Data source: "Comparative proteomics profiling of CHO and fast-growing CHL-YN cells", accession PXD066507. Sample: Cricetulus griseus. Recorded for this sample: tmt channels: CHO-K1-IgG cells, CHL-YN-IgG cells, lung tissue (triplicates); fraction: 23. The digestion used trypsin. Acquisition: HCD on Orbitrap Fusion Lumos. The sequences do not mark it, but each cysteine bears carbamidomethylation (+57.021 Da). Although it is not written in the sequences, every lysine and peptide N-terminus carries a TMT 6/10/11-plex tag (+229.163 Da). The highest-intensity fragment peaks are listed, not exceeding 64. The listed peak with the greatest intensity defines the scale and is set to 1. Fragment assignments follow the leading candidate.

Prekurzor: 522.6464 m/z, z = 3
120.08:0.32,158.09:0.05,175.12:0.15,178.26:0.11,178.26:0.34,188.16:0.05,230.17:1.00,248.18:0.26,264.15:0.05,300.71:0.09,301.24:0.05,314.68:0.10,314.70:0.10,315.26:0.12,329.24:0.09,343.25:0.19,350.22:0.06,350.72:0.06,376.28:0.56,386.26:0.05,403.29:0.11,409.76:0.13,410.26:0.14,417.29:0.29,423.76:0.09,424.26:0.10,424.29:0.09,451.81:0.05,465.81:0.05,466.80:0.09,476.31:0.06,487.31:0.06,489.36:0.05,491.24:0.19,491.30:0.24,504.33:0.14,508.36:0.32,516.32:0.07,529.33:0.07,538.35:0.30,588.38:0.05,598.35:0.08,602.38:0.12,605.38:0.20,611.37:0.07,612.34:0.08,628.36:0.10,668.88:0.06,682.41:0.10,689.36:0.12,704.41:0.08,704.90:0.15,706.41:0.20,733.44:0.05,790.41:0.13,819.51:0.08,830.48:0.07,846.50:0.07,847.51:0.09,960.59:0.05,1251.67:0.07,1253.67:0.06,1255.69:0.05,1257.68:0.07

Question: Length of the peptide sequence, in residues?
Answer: Number of residues: 9.

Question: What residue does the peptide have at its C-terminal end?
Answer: Arginine [R].

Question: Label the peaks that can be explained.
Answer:
- y1, 175.12
- y4, 491.24
- y8^2+, 612.34
- b1, 343.25
- b3^2+, 424.29
- b5^2+, 538.35
- b6^2+, 602.38
- y1-NH3, 158.09
- a1, 315.26
- F immonium, 120.08
- tag ion, 230.17

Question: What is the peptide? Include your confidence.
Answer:
1. IFKIDQMGR	0.98

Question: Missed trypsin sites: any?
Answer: The chain stayed uncut after K3, which makes 1.